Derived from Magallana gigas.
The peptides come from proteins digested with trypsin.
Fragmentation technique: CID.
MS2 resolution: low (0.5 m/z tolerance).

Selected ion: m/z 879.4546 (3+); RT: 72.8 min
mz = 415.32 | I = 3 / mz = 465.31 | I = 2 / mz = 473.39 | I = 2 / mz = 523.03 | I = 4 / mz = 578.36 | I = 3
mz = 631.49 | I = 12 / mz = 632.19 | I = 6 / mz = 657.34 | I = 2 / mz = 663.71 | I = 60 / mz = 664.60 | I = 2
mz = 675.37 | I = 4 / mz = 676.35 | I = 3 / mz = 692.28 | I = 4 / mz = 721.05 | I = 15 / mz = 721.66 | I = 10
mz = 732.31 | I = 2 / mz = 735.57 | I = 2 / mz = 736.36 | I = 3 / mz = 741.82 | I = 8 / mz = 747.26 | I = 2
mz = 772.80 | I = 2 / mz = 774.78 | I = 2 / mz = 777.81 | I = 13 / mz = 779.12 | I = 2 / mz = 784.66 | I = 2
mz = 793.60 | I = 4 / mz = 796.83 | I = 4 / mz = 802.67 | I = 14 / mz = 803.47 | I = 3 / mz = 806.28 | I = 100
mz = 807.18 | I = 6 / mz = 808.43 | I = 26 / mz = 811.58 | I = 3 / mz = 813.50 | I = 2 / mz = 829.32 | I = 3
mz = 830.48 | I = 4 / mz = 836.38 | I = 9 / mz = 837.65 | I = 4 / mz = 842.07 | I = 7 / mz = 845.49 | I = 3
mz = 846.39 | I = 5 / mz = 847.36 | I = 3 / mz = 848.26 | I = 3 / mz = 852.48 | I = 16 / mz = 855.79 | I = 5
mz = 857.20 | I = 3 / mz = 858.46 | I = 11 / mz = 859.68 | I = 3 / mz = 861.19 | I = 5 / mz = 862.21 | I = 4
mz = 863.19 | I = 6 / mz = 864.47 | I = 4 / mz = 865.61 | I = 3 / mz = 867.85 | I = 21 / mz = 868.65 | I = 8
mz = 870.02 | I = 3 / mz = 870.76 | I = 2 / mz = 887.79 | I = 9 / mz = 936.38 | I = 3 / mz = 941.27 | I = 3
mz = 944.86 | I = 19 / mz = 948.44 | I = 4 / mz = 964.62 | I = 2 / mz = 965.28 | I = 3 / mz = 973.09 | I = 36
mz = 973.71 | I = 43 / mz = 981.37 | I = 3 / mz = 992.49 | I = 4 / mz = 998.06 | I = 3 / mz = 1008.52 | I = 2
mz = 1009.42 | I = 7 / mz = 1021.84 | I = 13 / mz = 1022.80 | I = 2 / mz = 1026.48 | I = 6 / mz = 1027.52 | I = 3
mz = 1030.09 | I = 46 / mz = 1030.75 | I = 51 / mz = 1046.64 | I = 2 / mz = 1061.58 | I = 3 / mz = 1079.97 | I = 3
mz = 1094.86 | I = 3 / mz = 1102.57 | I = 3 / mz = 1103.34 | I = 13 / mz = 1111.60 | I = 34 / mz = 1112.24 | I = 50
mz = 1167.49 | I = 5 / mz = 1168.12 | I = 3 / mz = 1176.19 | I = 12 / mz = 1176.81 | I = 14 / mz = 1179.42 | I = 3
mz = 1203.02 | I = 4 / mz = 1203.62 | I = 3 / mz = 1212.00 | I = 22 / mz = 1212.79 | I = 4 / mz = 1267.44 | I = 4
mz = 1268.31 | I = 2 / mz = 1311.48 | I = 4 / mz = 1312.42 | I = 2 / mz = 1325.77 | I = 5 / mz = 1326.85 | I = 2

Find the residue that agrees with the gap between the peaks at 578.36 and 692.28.
The spacing of 113.92 matches asparagine (N), whose residue mass is 114.04.

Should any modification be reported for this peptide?
Yes, as follows: oxidation on M21.

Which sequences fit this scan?
ITAEYNGNYGLDPALVLRPLM[+15.9949]SGR, probability 99%

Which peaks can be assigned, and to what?
1325.77 y12, 663.71 y12^2+, 721.05 y13^2+, 777.81 y14^2+, 806.28 y15^2+, 887.79 y16^2+, 944.86 y17^2+, 973.09 y18^2+, 1030.09 y19^2+, 1111.60 y20^2+, 1176.19 y21^2+, 1212.00 y22^2+, 808.43 y22^3+, 415.32 b4, 578.36 b5, 692.28 b6, 1026.48 b9, 1326.85 y12 isotope

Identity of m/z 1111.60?
The peak at m/z 1111.60 belongs to y20^2+, i.e. the last 20 residues (YNGNYGLDPALVLRPLMSGR), charge 2+.

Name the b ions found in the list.
b4, b5, b6 and b9.